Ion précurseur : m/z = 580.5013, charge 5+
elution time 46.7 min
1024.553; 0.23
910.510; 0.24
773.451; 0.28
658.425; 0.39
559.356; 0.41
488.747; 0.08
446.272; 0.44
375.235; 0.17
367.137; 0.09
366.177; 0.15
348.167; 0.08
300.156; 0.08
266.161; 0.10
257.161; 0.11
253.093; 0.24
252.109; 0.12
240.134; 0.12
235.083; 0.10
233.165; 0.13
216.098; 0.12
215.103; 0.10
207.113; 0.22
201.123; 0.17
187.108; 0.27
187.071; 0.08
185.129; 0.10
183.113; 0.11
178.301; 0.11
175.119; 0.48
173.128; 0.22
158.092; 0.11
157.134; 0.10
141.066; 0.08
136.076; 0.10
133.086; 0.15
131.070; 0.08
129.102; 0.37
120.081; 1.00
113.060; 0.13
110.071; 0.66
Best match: LN[Deamidated]HKEFSFIADVTNEKNHDVLATVR (prob. 80%); LNHKEFSFIADVTN[Deamidated]EKNHDVLATVR (prob. 5%)
Precursor neutral mass: 2897.470 Da
Interpreted peaks under the best match: 175.119 y1; 375.235 y3; 446.272 y4; 559.356 y5; 658.425 y6; 773.451 y7; 910.510 y8; 1024.553 y9; 366.177 b3; 158.092 y1-NH3; 257.161 y2-NH3; 348.167 b3-H2O; 201.123 a2; 157.134 int. IA-CO; 185.129 int. IA; 187.071 int. AD; 187.108 int. DV-CO; 215.103 int. DV; 216.098 int. TN; 252.109 int. NH; 253.093 int. N[Deamidated]H; 266.161 int. HK; 300.156 int. IAD; 367.137 int. NHD; 110.071 Imm-H; 120.081 Imm-F

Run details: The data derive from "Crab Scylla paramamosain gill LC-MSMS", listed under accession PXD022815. Sample species: Scylla paramamosain. The enzyme used for digestion was trypsin. Instrument: Orbitrap Fusion Lumos; fragmentation: HCD.